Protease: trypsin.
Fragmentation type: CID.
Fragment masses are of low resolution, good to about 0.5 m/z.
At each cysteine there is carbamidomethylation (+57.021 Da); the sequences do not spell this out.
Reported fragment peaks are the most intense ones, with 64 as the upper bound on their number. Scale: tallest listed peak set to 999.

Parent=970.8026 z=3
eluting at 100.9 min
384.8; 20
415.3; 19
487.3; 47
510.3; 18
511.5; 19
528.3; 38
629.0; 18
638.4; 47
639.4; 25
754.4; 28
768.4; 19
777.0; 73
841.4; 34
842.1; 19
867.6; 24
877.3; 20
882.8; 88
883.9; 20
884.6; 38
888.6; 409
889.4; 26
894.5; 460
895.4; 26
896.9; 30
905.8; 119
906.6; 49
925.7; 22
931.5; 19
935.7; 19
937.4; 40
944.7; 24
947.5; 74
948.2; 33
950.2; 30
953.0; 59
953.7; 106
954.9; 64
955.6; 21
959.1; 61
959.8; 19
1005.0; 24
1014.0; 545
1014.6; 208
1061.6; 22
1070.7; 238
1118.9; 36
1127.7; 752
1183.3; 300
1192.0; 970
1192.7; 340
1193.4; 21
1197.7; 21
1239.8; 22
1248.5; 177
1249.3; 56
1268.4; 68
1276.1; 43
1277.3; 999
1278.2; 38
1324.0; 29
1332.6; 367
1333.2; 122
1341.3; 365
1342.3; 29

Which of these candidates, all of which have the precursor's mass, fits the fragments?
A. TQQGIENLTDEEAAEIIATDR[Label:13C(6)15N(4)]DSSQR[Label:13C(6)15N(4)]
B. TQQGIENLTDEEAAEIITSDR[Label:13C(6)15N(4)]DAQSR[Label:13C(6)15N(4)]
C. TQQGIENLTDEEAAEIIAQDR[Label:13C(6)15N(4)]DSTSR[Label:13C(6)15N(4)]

Candidate A: TQQGIENLTDEEAAEIIATDR[Label:13C(6)15N(4)]DSSQR[Label:13C(6)15N(4)].

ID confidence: almost certain, 99%
Peak labels:
487.3 y4
777.0 y14^2+
841.4 y15^2+
905.8 y16^2+
1014.0 y18^2+
1070.7 y19^2+
1127.7 y20^2+
1192.0 y21^2+
1248.5 y22^2+
1277.3 y23^2+
1341.3 y24^2+
894.5 y24^3+
415.3 b4
528.3 b5
884.6 b8
1183.3 y21-H2O^2+
754.4 b7-NH3